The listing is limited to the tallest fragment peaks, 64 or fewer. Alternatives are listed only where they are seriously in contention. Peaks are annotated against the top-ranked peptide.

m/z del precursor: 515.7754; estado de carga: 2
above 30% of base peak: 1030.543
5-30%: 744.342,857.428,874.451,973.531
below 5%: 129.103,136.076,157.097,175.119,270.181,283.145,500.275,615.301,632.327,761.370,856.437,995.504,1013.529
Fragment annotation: {"175.119": "y1", "632.327": "y4", "761.370": "y5", "874.451": "y6", "973.531": "y7", "157.097": "b2", "270.181": "b3", "856.437": "b7", "500.275": "y3-NH3", "615.301": "y4-NH3", "744.342": "y5-NH3", "857.428": "y6-NH3", "129.103": "a2", "1030.543": "precursor"}
Candidate: GVLEDWRR
Assignment confidence: secure, 99%
Could also be: none close
Elemental formula: C45H71N15O13
Share of listed intensity explained: 96%
Bond coverage: 5 of 7
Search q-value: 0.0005
Order not shown by the fragments: D5-R7

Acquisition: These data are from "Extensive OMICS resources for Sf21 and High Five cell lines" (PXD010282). Organisms in this study: Spodoptera frugiperda and Trichoplusia ni. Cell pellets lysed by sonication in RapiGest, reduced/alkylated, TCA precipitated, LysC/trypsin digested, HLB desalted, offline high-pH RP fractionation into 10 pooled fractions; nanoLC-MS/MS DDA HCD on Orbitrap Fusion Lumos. Sample conditions: strain: High Five; material: cells; extract: tryptic peptides, high pH reversed-phase prefractionated; method: MaxQuant Andromeda peak list, HCD FTMS. enzyme=trypsin. Fragment m/z values are singly charged equivalents where a charge could be assigned, and as recorded otherwise.